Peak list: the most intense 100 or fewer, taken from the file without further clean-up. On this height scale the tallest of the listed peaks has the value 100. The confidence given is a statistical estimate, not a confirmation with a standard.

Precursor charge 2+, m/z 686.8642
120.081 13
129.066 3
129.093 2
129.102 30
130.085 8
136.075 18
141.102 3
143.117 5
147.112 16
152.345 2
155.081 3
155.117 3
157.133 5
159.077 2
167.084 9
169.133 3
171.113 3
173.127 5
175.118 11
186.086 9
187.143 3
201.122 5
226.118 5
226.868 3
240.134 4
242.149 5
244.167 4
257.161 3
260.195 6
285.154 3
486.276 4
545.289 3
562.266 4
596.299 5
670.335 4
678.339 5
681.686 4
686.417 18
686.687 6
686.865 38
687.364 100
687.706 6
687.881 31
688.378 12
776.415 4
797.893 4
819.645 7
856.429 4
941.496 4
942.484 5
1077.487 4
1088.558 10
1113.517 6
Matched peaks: parent++ (686.87) | y1-H2O (129.10) | imm. Y (136.08) | y1 (147.11) | imm. F (120.08) | y8 (1088.56) | b2 (186.09) | y1-NH3 (130.09) | b9 (1113.52) | y2 (260.20) | parent-NH3++ (678.34) | y7 (941.50) | y6-H2O (776.42) | b5-NH3 (562.27) | b3 (285.15) | a3 (257.16)
Sequence: ANVFFKNYEIK
Est. probability: 0.98
PTMs: none | Elemental formula: C66H97N15O17 | Calculated monoisotopic mass: 1371.7187 Da | Mass error: -3.5 ppm | Protein match: Actin-related protein 2/3 complex subunit 3 (ARPC3, O15145) | Taxon: Homo sapiens | Neutral mass: 1371.714 Da

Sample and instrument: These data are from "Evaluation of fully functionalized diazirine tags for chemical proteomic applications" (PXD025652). Organism of origin: Homo sapiens. Peptides were produced with trypsin as the protease. Spectra from Orbitrap Fusion Lumos, fragmentation method HCD.